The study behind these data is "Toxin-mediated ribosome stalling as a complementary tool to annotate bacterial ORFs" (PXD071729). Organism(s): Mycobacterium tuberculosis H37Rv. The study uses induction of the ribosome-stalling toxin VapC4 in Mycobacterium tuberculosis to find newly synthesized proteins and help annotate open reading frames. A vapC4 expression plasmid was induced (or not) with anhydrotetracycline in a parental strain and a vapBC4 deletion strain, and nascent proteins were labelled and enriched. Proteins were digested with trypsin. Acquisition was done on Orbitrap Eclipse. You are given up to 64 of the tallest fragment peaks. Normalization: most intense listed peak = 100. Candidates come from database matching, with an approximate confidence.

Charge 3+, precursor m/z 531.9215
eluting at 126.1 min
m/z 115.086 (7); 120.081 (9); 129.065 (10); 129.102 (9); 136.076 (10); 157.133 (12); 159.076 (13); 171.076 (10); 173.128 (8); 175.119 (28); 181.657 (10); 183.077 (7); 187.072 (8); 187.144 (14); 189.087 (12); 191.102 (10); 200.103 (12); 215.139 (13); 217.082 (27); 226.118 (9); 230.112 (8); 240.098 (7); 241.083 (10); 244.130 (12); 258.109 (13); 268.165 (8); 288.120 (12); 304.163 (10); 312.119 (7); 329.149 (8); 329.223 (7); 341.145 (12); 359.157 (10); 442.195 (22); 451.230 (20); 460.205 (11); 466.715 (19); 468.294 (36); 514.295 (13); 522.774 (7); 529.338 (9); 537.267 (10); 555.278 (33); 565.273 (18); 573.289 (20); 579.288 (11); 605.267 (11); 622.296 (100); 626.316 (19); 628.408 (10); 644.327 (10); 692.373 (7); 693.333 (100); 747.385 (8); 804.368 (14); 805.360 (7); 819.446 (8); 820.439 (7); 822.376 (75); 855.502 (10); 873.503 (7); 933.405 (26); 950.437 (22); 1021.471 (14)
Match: TDAATLAQEAGNFER
Estimated confidence: near certain, 99%
Modifications: none; Calculated monoisotopic mass: 1592.7431 Da; Error: -0.2 ppm; Explained intensity: 75%; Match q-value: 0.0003; Taxon: Mycobacterium tuberculosis; Measured neutral mass: 1592.743 Da; Order taken from the database: T1-D2
Fragment assignments:
120.081	F immonium
129.065	AG internal
159.076	DA-CO internal
175.119	y1
187.072	DA internal
187.144	TL-CO internal
189.087	a2
200.103	AQ internal
215.139	TL internal
217.082	b2
226.118	y3^2
230.112	QE-CO internal
240.098	QE-H2O internal
244.130	AAT internal
258.109	QE internal
288.120	b3
304.163	y2
329.149	AQE internal
341.145	b4-H2O
359.157	b4
442.195	b5-H2O
451.230	y3
460.205	b5
466.715	y8-H2O^2
555.278	b6-H2O
565.273	y4
573.289	b6
605.267	y5-NH3
622.296	y5
626.316	b7-H2O
644.327	b7
693.333	y6
804.368	y7-H2O
822.376	y7
933.405	y8-NH3
950.437	y8
1021.471	y9